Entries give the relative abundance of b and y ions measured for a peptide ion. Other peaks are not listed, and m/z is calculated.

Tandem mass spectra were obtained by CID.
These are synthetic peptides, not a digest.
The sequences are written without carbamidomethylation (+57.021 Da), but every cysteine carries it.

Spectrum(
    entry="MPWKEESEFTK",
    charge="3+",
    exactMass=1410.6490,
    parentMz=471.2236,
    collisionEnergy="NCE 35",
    mz=np.array([147.113, 198.118, 229.101, 248.160, 272.141, 306.155, 336.662, 395.229, 401.184, 415.180, 435.198, 444.700, 499.245, 509.221, 524.271, 543.275, 582.755, 592.285, 611.304, 633.279, 640.812, 672.317, 740.346, 801.360, 869.389, 888.392, 997.484, 1017.435, 1164.503, 1183.563]),
    rel=np.array([1, 1, 1, 1, 1, 1, 1, 2, 1, 1, 1, 1, 1, 1, 1, 1, 1, 9, 1, 1, 100, 1, 1, 1, 1, 1, 1, 1, 1, 1]),
    ion=["y1", "y3++", "b2", "y2", "b4++", "y5++", "b5++", "y3", "b6++", "b3", "y7++", "b7++", "y8++", "b8++", "y4", "b4", "b9++", "y9++", "y5", "b10++", "y10++", "b5", "y6", "b6", "y7", "b7", "y8", "b8", "b9", "y9"]
)

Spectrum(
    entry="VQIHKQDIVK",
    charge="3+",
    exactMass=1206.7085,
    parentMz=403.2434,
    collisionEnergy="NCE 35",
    mz=np.array([147.113, 228.134, 237.650, 239.642, 246.181, 301.679, 303.690, 341.218, 359.265, 365.727, 367.719, 425.233, 434.256, 474.292, 478.277, 481.775, 490.798, 531.309, 554.827, 602.351, 606.372, 730.446, 734.431, 849.458, 867.505, 962.542, 980.589]),
    rel=np.array([4, 20, 1, 1, 1, 1, 4, 2, 7, 15, 2, 10, 21, 5, 4, 11, 100, 16, 43, 5, 2, 6, 1, 1, 1, 1, 1]),
    ion=["y1", "b2", "y4++", "b4++", "y2", "y5++", "b5++", "b3", "y3", "y6++", "b6++", "b7++", "y7++", "y4", "b4", "b8++", "y8++", "b9++", "y9++", "y5", "b5", "y6", "b6", "b7", "y7", "b8", "y8"]
)

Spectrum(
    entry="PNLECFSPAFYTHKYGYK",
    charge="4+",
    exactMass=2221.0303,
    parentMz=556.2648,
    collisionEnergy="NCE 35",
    mz=np.array([184.102, 212.103, 220.123, 265.810, 299.492, 310.176, 325.187, 367.198, 398.211, 454.230, 458.900, 487.910, 530.261, 530.267, 536.933, 590.277, 603.801, 614.260, 619.287, 633.291, 638.294, 639.319, 658.356, 687.846, 692.649, 709.000, 731.362, 761.329, 782.848, 795.415, 804.896, 848.361, 884.911, 896.462, 928.427, 945.413, 949.433, 1016.451, 1038.470, 1059.526, 1062.996, 1206.594]),
    rel=np.array([1, 1, 1, 1, 1, 1, 1, 5, 1, 4, 38, 10, 2, 2, 1, 2, 3, 8, 1, 1, 1, 5, 1, 100, 1, 1, 14, 12, 1, 1, 3, 4, 1, 1, 1, 1, 1, 1, 1, 1, 1, 1]),
    ion=["y3++", "b2", "y5+++", "y6+++", "y7+++", "y2", "b3", "y3", "y6++", "b4", "y11+++", "y12+++", "y4", "y8++", "y13+++", "y14+++", "y9++", "b5", "b15+++", "y15+++", "b16+++", "y10++", "y5", "y11++", "b17+++", "y17+++", "y12++", "b6", "b13++", "y6", "y13++", "b7", "y14++", "y7", "b15++", "b8", "y15++", "b9", "b17++", "y8", "y17++", "y9"]
)

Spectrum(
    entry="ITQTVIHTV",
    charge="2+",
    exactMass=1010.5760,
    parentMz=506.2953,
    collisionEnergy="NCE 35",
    mz=np.array([215.139, 219.134, 235.142, 284.676, 343.198, 356.193, 397.232, 399.229, 444.245, 447.756, 449.753, 469.277, 543.314, 568.345, 656.398, 669.393, 793.457, 797.452, 894.504, 898.499]),
    rel=np.array([23, 7, 1, 1, 6, 31, 6, 48, 13, 17, 22, 100, 47, 23, 12, 51, 11, 54, 2, 11]),
    ion=["b2", "y2", "y4++", "y5++", "b3", "y3", "b7++", "y7++", "b4", "b8++", "y8++", "y4", "b5", "y5", "b6", "y6", "b7", "y7", "b8", "y8"]
)

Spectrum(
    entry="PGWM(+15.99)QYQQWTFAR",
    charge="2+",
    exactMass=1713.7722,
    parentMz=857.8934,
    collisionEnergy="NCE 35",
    mz=np.array([246.156, 341.161, 393.224, 488.196, 494.272, 550.270, 614.299, 616.255, 680.352, 687.817, 779.318, 780.856, 808.410, 809.367, 907.377, 936.469, 1035.435, 1099.532, 1221.515, 1227.591, 1322.562, 1374.626, 1469.631, 1540.668, 1560.705, 1617.727]),
    rel=np.array([3, 18, 29, 23, 59, 1, 1, 13, 76, 7, 19, 27, 80, 17, 18, 100, 20, 97, 19, 77, 10, 27, 6, 9, 2, 3]),
    ion=["y2", "b3", "y3", "b4", "y4", "y8++", "y9++", "b5", "y5", "y10++", "b6", "y11++", "y6", "y12++", "b7", "y7", "b8", "y8", "b9", "y9", "b10", "y10", "b11", "b12", "y11", "y12"]
)

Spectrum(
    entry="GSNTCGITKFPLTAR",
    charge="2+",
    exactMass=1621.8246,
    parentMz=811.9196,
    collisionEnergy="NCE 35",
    mz=np.array([246.156, 259.104, 347.204, 360.151, 460.219, 460.288, 467.279, 520.182, 552.332, 557.341, 577.203, 582.279, 632.348, 682.871, 689.345, 690.288, 704.409, 739.893, 783.409, 791.335, 832.504, 919.430, 933.552, 1046.636, 1066.499, 1103.657, 1163.551, 1263.688, 1276.635, 1364.735, 1377.683, 1448.720, 1478.778]),
    rel=np.array([2, 2, 4, 4, 7, 7, 2, 1, 8, 100, 3, 4, 16, 28, 6, 7, 74, 21, 13, 8, 28, 7, 82, 11, 37, 38, 9, 17, 5, 3, 13, 6, 1]),
    ion=["y2", "b3", "y3", "b4", "b9++", "y4", "y8++", "b5", "y10++", "y5", "b6", "b11++", "y11++", "y12++", "b13++", "b7", "y6", "y13++", "y14++", "b8", "y7", "b9", "y8", "y9", "b10", "y10", "b11", "y11", "b12", "y12", "b13", "b14", "y13"]
)

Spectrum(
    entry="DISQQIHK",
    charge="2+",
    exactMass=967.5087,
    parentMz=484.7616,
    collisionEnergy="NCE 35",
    mz=np.array([147.113, 229.118, 263.161, 284.172, 316.150, 327.190, 370.706, 397.256, 411.709, 427.248, 444.209, 525.314, 572.267, 653.373, 685.352, 740.405, 822.410, 853.489]),
    rel=np.array([4, 16, 1, 12, 4, 1, 74, 8, 1, 34, 2, 12, 6, 12, 7, 100, 27, 1]),
    ion=["y1", "b2", "y4++", "y2", "b3", "y5++", "y6++", "y3", "b7++", "y7++", "b4", "y4", "b5", "y5", "b6", "y6", "b7", "y7"]
)

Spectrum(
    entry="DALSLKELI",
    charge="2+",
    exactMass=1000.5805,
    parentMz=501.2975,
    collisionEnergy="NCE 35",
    mz=np.array([187.071, 245.186, 251.665, 300.155, 308.207, 351.723, 374.229, 379.208, 387.187, 408.265, 435.750, 443.784, 502.324, 615.408, 628.366, 702.440, 757.409, 815.524, 870.493, 886.561]),
    rel=np.array([18, 7, 1, 29, 1, 1, 3, 2, 20, 25, 35, 1, 1, 31, 3, 86, 23, 24, 100, 1]),
    ion=["b2", "y2", "y4++", "b3", "y5++", "y6++", "y3", "b7++", "b4", "y7++", "b8++", "y8++", "y4", "y5", "b6", "y6", "b7", "y7", "b8", "y8"]
)

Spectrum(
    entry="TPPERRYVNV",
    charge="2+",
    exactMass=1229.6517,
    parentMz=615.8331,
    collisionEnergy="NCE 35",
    mz=np.array([199.108, 232.129, 291.156, 296.160, 331.198, 369.206, 403.735, 425.203, 450.738, 468.257, 494.261, 500.272, 516.783, 557.294, 565.309, 581.304, 650.362, 737.405, 806.463, 900.469, 935.506, 999.537, 1032.558, 1113.580]),
    rel=np.array([4, 4, 1, 2, 2, 9, 100, 22, 7, 4, 3, 17, 33, 51, 40, 10, 8, 4, 46, 1, 1, 2, 2, 1]),
    ion=["b2", "y2", "b5++", "b3", "y3", "b6++", "y6++", "b4", "b7++", "y7++", "y4", "b8++", "y8++", "b9++", "y9++", "b5", "y5", "b6", "y6", "b7", "y7", "b8", "y8", "b9"]
)

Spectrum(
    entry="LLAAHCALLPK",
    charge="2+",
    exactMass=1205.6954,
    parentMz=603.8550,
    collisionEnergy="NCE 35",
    mz=np.array([227.175, 244.166, 271.189, 298.213, 351.204, 357.250, 369.192, 369.250, 419.734, 425.734, 455.252, 470.334, 482.276, 490.771, 506.309, 530.802, 541.371, 547.313, 666.339, 701.401, 737.376, 838.460, 850.460, 909.497, 963.544, 980.535, 1060.597, 1093.619]),
    rel=np.array([14, 49, 1, 12, 1, 14, 6, 6, 15, 2, 19, 5, 1, 94, 13, 2, 8, 26, 9, 31, 31, 40, 33, 20, 100, 34, 2, 1]),
    ion=["b2", "y2", "y5++", "b3", "y6++", "y3", "b7++", "b4", "y7++", "b8++", "y8++", "y4", "b9++", "y9++", "b5", "b10++", "y5", "y10++", "b6", "y6", "b7", "y7", "b8", "y8", "b9", "y9", "b10", "y10"]
)

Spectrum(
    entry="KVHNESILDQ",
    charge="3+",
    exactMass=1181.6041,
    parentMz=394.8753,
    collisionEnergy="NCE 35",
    mz=np.array([147.076, 183.118, 228.171, 262.103, 304.661, 348.177, 365.230, 375.187, 404.719, 461.261, 478.228, 479.272, 488.271, 518.775, 527.762, 608.315, 695.347, 808.431, 921.515]),
    rel=np.array([8, 1, 1, 9, 1, 1, 1, 1, 21, 68, 1, 1, 1, 100, 15, 1, 1, 1, 1]),
    ion=["y1", "b3++", "b2", "y2", "b5++", "b6++", "b3", "y3", "b7++", "b8++", "y8++", "b4", "y4", "b9++", "y9++", "b5", "b6", "b7", "b8"]
)

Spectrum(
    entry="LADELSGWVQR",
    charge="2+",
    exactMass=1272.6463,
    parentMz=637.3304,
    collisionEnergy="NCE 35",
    mz=np.array([185.128, 300.155, 303.178, 323.177, 402.246, 423.235, 429.198, 487.756, 542.282, 545.270, 580.788, 588.325, 629.314, 645.347, 686.336, 732.379, 845.463, 872.415, 971.483, 974.505, 1089.532, 1099.542, 1160.569]),
    rel=np.array([2, 8, 15, 1, 30, 1, 15, 1, 27, 11, 2, 19, 8, 55, 7, 100, 30, 18, 13, 8, 17, 11, 2]),
    ion=["b2", "b3", "y2", "y5++", "y3", "y7++", "b4", "y8++", "b5", "y9++", "y10++", "y4", "b6", "y5", "b7", "y6", "y7", "b8", "b9", "y8", "y9", "b10", "y10"]
)

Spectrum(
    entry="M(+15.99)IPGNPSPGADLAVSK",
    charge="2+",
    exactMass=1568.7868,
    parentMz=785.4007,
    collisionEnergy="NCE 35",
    mz=np.array([234.145, 261.127, 333.213, 358.180, 380.714, 404.250, 415.201, 429.240, 517.334, 521.282, 529.244, 578.304, 606.815, 626.297, 632.361, 655.341, 703.398, 711.883, 713.329, 760.420, 810.381, 857.473, 867.403, 938.440, 944.505, 1041.557, 1053.467, 1155.600, 1166.551, 1212.622, 1237.588, 1309.675, 1336.657, 1422.759, 1423.689]),
    rel=np.array([1, 1, 2, 1, 1, 2, 1, 2, 2, 1, 5, 2, 2, 2, 2, 100, 3, 4, 4, 6, 2, 6, 2, 2, 1, 19, 2, 1, 2, 1, 1, 16, 1, 2, 2]),
    ion=["y2", "b2", "y3", "b3", "y8++", "y4", "b4", "y9++", "y5", "y11++", "b5", "y12++", "y13++", "b6", "y6", "y14++", "y7", "y15++", "b7", "y8", "b8", "y9", "b9", "b10", "y10", "y11", "b11", "y12", "b12", "y13", "b13", "y14", "b14", "y15", "b15"]
)

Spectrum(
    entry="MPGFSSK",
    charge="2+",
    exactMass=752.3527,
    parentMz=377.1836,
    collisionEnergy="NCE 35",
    mz=np.array([147.113, 229.101, 234.145, 263.137, 286.122, 311.663, 321.177, 433.190, 468.245, 520.222, 525.267, 607.254, 622.320]),
    rel=np.array([1, 4, 1, 1, 1, 55, 2, 1, 1, 1, 25, 2, 100]),
    ion=["y1", "b2", "y2", "y5++", "b3", "y6++", "y3", "b4", "y4", "b5", "y5", "b6", "y6"]
)